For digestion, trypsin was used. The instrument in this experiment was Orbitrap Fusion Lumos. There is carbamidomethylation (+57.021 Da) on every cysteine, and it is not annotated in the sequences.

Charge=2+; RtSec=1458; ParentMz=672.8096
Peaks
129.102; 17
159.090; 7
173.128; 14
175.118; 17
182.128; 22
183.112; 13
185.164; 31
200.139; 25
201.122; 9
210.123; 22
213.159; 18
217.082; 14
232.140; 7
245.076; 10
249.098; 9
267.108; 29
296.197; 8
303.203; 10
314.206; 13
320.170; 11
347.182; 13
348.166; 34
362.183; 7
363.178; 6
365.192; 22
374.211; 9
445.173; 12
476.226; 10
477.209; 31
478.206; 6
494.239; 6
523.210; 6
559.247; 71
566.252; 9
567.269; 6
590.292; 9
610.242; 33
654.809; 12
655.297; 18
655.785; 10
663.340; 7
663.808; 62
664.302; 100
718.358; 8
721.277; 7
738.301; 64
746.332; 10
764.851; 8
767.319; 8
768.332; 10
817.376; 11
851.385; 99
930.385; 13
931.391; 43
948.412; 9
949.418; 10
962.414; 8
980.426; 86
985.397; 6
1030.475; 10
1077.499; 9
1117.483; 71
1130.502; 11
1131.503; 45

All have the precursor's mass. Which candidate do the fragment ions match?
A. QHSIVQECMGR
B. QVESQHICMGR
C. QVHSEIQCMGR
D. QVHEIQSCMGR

The answer is D.

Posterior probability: 99%
Fragment assignments:
m/z 175.12: y1
m/z 200.14: a2
m/z 210.12: b2-H2O
m/z 232.14: y2
m/z 249.10: internal HE-H2O
m/z 267.11: internal HE
m/z 347.18: b3-H2O
m/z 348.17: b3-NH3
m/z 363.18: y3
m/z 365.19: b3
m/z 476.23: b4-H2O
m/z 477.21: b4-NH3
m/z 494.24: b4
m/z 523.21: y4
m/z 559.25: y9++
m/z 590.29: b5-NH3
m/z 610.24: y5
m/z 663.81: p-H2O++
m/z 664.30: p-NH3++
m/z 721.28: y6-NH3
m/z 738.30: y6
m/z 851.39: y7
m/z 962.41: y8-H2O
m/z 980.43: y8
m/z 1117.48: y9
Likely also present: LVTVYCEHGHK/2 at m/z 671.83, with b2 213.16, b3 314.21, y6 767.32, y7 930.39, y9 1130.50